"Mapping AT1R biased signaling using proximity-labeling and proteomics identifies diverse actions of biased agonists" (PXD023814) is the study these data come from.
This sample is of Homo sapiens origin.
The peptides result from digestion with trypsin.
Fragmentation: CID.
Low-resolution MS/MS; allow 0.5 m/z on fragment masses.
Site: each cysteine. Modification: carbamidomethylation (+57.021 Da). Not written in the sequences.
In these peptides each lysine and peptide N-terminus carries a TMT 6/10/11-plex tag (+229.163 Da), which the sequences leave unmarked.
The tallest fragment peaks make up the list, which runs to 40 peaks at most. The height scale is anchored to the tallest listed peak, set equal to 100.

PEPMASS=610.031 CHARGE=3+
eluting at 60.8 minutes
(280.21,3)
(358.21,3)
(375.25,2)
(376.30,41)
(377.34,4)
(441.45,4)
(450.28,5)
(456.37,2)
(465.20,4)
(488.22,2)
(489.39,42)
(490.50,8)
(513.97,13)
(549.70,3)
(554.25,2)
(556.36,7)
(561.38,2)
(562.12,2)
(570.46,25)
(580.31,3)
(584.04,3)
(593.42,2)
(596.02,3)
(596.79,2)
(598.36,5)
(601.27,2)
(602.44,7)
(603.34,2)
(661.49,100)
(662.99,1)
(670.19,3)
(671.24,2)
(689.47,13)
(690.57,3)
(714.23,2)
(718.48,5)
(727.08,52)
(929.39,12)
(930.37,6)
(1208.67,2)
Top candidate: QPVCTNPLSILK (99%)
PTMs: only the fixed ones
Monoisotopic mass: 1827.0694 Da
Explained intensity: 87%
Bonds covered: 9 of 11
Species: Homo sapiens
Observed mass: 1827.071 Da
Ions assigned: y1 at 376.30; y2 at 489.39; y3 at 602.44; y4 at 689.47; y6^2 at 450.28; b1 at 358.21; b3 at 554.25; b4 at 714.23; b6 at 929.39; b6^2 at 465.20; b7^2 at 513.97; b8^2 at 570.46; b11^2 at 727.08; y6-H2O^2 at 441.45; b6-H2O^2 at 456.37; b10-H2O^2 at 661.49; y1 M+1 at 377.34; y2 M+1 at 490.50; y3 M+1 at 603.34; y4 M+1 at 690.57; b6 M+1 at 930.37